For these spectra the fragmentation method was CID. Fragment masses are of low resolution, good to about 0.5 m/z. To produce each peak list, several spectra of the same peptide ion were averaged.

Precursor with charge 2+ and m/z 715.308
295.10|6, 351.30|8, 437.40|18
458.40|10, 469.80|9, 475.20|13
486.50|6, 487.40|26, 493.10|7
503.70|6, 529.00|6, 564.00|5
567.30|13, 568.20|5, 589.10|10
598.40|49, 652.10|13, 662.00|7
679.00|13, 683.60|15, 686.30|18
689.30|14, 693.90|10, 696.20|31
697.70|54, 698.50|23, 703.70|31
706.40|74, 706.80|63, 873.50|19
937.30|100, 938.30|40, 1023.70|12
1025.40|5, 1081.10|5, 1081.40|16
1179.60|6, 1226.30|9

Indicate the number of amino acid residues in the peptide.
13 residues in total.

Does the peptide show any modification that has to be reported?
The answer is yes: carbamidomethylation on C8 and oxidation on M11.

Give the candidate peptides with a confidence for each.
{"YANGSPIC(cam)SEM(ox)GK": "99%"}

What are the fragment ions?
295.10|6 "?", 351.30|8 "y3", 437.40|18 "?"
458.40|10 "?", 469.80|9 "?", 475.20|13 "b5-H2O"
486.50|6 "?", 487.40|26 "?", 493.10|7 "b5"
503.70|6 "y9-H2O^2", 529.00|6 "?", 564.00|5 "?"
567.30|13 "y5", 568.20|5 "y5 isotope", 589.10|10 "?"
598.40|49 "y11^2", 652.10|13 "?", 662.00|7 "?"
679.00|13 "?", 683.60|15 "?", 686.30|18 "b7-NH3"
689.30|14 "?", 693.90|10 "?", 696.20|31 "?"
697.70|54 "?", 698.50|23 "?", 703.70|31 "?"
706.40|74 "prec-H2O^2", 706.80|63 "?", 873.50|19 "?"
937.30|100 "y8", 938.30|40 "y8 isotope", 1023.70|12 "?"
1025.40|5 "?", 1081.10|5 "?", 1081.40|16 "y10"
1179.60|6 "?", 1226.30|9 "b11"